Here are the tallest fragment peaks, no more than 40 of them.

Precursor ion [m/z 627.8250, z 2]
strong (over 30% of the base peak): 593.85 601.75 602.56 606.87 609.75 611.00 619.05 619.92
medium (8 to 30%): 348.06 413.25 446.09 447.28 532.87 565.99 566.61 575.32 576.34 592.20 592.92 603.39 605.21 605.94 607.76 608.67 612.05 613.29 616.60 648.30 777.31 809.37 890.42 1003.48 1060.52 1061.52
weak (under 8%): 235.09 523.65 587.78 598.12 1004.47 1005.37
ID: [Carbamidomethyl]-HGLLESDVTAR
Confidence: 60%
Other possibilities: H[Carbamidomethyl]GLLESDVTAR (confidence 30%)
Identified fragments for the first candidate: 619.05 [parent-H2O++] | 446.09 [y4] | 1060.52 [y10] | 777.31 [y7] | 890.42 [y8] | 1061.52 [y10 isotope] | 648.30 [y6] | 1003.48 [y9] | 809.37 [b7] | 1004.47 [y9 isotope] | 235.09 [b2-NH3]

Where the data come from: Proteins were digested with trypsin. Fragmentation technique: CID. Fragment m/z values are accurate only to about 0.5.